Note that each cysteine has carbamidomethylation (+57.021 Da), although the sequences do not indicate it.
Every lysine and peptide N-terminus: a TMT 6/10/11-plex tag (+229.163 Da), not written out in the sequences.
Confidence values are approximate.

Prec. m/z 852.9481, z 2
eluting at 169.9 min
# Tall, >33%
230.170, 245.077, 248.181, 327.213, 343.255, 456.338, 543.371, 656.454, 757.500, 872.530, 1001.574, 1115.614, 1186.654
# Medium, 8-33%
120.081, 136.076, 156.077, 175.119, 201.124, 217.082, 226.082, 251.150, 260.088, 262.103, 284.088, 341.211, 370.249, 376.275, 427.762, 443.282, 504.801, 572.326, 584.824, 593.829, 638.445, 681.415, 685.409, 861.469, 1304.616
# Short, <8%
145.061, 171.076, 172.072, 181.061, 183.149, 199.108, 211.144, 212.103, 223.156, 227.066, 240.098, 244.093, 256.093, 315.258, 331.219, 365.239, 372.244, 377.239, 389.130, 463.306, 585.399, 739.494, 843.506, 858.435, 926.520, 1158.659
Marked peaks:
262.103	y2 +NE
343.255	b1 +L
456.338	b2 +I
543.371	b3 +S
656.454	b4 +L
757.500	b5 +T
872.530	b6 +D
1001.574	b7 +E
1115.614	b8 +N
1186.654	b9 +A
244.093	y2-H2O
245.077	y2-NH3
389.130	y4-NH3
638.445	b4-H2O
739.494	b5-H2O
315.258	a1
1158.659	a9
145.061	SG internal
172.072	GN internal
201.124	IS internal
217.082	TD internal
230.170	intact tag
Interpretation: LISLTDENALSGNE
Est. probability: 0.99
Explained intensity: 55%
Backbone bonds with an ion: 10 of 13
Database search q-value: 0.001
Taxon: Homo sapiens
Precursor neutral mass: 1703.882 Da
Stretches of unproven order: L10-G12, N13-E14

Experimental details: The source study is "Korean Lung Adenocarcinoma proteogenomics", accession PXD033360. Material from Homo sapiens was analysed. Sample details: material: lung tissue; clinical group: never-smoker lung adenocarcinoma without EGFR or ALK alteration; extract: tryptic peptides, high-pH reversed-phase fraction, global proteome; fraction: 15. The enzyme used for digestion was trypsin. Instrument: Q Exactive, HCD.